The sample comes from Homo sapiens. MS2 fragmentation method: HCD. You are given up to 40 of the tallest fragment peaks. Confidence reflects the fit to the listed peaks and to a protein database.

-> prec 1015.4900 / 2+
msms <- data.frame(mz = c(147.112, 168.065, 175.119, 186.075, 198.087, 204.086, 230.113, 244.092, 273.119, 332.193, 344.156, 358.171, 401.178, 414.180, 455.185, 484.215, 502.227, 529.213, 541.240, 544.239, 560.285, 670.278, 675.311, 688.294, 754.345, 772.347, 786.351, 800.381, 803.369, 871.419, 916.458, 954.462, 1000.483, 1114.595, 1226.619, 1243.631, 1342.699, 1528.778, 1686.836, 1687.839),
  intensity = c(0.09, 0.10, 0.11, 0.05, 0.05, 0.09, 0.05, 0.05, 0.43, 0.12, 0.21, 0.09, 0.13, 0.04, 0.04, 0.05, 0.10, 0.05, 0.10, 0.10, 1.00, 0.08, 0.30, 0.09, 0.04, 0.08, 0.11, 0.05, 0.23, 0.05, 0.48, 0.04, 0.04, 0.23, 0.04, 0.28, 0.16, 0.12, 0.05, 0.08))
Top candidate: (carb)-TAGAGTGEVEVVIQDPMGQK
Confidence: good, 90%
Runners-up: n/a
Modified residues: carbamylation on the N-terminus
Elemental formula: C84H140N24O32S
Theoretical neutral mass: 2028.9786 Da
Intensity explained: 84%
Bond coverage: 13 of 19
From protein: Filamin-A (FLNA, P21333)
Taxon: Homo sapiens
Neutral mass: 2028.965 Da
Fragment matches:
y1: 147.112
y3: 332.193
y5: 560.285
y6: 675.311
y7: 803.369
y8: 916.458
y10: 1114.595
y11: 1243.631
y12: 1342.699
y14: 1528.778
y16: 1686.836
b3: 273.119
b4: 344.156
b5: 401.178
b6: 502.227
b8: 688.294
y7-17: 786.351
y11-17: 1226.619
b2-18: 198.087
b6-18: 484.215
b7-18: 541.240
b8-18: 670.278
int. AGT: 230.113
int. QD: 244.092
int. PMGQ: 414.180
y16+i: 1687.839